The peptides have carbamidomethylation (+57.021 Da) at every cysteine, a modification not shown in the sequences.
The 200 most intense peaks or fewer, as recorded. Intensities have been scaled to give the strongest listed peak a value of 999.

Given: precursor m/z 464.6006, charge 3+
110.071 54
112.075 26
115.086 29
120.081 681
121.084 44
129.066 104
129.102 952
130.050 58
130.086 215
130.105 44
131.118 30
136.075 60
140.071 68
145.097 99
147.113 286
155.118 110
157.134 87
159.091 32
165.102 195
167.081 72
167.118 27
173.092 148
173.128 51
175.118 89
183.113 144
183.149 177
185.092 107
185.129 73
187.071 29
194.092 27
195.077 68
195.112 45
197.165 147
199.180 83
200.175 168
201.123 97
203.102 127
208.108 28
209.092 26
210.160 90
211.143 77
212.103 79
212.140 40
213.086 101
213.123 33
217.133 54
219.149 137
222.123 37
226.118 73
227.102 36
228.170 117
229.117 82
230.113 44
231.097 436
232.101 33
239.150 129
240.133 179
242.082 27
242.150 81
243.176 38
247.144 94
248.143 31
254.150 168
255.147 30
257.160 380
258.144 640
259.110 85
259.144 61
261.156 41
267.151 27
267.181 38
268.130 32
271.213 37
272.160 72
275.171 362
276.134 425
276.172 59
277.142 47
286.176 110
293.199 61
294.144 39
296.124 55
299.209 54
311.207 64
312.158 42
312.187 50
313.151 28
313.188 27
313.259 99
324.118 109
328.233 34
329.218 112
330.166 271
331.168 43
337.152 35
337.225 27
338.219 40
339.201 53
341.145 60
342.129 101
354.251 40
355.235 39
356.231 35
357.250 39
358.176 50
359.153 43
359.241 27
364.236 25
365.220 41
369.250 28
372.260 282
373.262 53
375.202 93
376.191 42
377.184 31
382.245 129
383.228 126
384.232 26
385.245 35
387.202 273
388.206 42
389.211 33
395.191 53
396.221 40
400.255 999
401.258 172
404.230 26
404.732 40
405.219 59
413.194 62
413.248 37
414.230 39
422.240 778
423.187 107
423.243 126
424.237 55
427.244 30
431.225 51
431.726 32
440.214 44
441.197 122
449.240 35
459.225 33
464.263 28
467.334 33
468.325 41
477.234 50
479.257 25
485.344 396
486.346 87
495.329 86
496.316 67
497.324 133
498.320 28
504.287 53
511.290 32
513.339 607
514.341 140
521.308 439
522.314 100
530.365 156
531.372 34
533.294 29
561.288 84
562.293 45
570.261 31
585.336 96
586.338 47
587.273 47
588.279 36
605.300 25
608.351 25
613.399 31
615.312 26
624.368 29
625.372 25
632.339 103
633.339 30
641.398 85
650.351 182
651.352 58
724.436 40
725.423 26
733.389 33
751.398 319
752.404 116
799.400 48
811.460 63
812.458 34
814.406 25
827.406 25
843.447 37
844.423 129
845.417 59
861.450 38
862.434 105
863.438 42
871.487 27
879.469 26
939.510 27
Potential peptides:
- KVTAIQTEVFQK (0.99)
Molecular formula: C63H106N16O19
Monoisotopic mass: 1390.7820 Da
Error: -1.5 ppm
Explained intensity: 67%
Backbone bonds with an ion: 10 of 11
Precursor neutral mass: 1390.780 Da
Residues the ladder does not order: K1-V2
What each peak is:
immonium F	120.08
immonium F 13C	121.08
y1-H2O	129.10
y1-NH3	130.09
y1-H2O 13C	130.11
internal-TA-CO	145.10
y1	147.11
internal-AI-CO	157.13
internal-TA	173.09
internal-VT-CO	173.13
internal-VT-H2O	183.11
internal-AI	185.13
a2	200.18
internal-VT	201.12
internal-TE-CO	203.10
b2-H2O	210.16
b2-NH3	211.14
internal-QT-H2O	212.10
internal-TE-H2O	213.09
internal-VF-CO	219.15
b2	228.17
internal-EV	229.12
internal-QT	230.11
internal-TE	231.10
internal-TE 13C	232.10
internal-IQ	242.15
internal-VF	247.14
internal-VTA-H2O	254.15
y2-H2O	257.16
y2-NH3	258.14
y4^2	261.16
internal-VTA	272.16
y2	275.17
internal-FQ	276.13
y2 13C	276.17
internal-TAI	286.18
b3-H2O	311.21
b3-NH3	312.19
internal-AIQ	313.19
b3	329.22
internal-TEV	330.17
internal-TEV 13C	331.17
internal-QTE-H2O	341.15
internal-QTE	359.15
a4	372.26
a4 13C	373.26
internal-VFQ	375.20
b4-H2O	382.25
b4-NH3	383.23
b4-NH3 13C	384.23
internal-VTAI	385.25
b4	400.26
b4 13C	401.26
y3-H2O	404.23
y3	422.24
y3 13C	423.24
b8-H2O^2	427.24
y7-H2O^2	431.23
y7-H2O^2 13C	431.73
internal-TEVF	477.23
a5	485.34
a5 13C	486.35
b5-H2O	495.33
b5-NH3	496.32
b5	513.34
b5 13C	514.34
y4	521.31
y4 13C	522.31
a6	613.40
b6-NH3	624.37
b6	641.40
y5	650.35
y5 13C	651.35
b7-H2O	724.44
b7-NH3	725.42
y6-H2O	733.39
y6	751.40
y6 13C	752.40
y7-H2O	861.45
y7-NH3	862.43
y7-NH3 13C	863.44
b8	871.49

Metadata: Recorded for this sample: run type: standard. Precursors were fragmented using HCD. Source: synthetic peptides.